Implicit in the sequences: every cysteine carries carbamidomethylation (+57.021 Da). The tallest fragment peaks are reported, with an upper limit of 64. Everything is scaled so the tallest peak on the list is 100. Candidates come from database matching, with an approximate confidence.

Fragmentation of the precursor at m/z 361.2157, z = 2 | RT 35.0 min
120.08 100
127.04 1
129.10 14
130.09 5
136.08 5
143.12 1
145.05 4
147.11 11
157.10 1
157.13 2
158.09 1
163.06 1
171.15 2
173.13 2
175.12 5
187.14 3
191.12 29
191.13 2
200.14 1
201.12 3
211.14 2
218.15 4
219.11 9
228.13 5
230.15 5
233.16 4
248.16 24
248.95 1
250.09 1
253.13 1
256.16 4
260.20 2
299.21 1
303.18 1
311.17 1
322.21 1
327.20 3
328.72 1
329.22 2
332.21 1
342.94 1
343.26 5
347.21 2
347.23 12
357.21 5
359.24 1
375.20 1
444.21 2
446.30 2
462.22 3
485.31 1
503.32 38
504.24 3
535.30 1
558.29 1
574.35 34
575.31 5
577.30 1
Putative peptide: FAGVVTK, probability 99%
PTMs: none
Molecular formula: C34H56N8O9
Share of listed intensity explained: 80%
Cleavages seen: 6 of 6
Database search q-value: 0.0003
Protein match: Rab GDP dissociation inhibitor (GDI1, A0A1D8PFX8)
Measured neutral mass: 720.417 Da
Labelled peaks:
y(1) 147.11
y(2) 248.16
y(3) 347.23
y(4) 446.30
y(5) 503.32
y(6) 574.35
b(2) 219.11
b(4) 375.20
y(1)-H2O 129.10
y(1)-NH3 130.09
y(2)-H2O 230.15
y(3)-H2O 329.22
y(5)-H2O 485.31
a(2) 191.12
a(4) 347.21
internal GV 157.10
internal VT-CO 173.13
internal VT 201.12
internal AGV 228.13
internal GVV 256.16
internal AGVV 327.20
internal GVVT 357.21
immonium F 120.08

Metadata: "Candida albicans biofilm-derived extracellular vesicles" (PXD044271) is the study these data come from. The sample derives from Candida albicans. Recorded for this sample: strain: SC5314; material: biofilm-derived extracellular vesicles; medium: RPMI 1640 with HEPES; time: 48 h biofilm growth. The proteins had been digested by trypsin. The mass spectrometer used for acquisition was Q Exactive HF.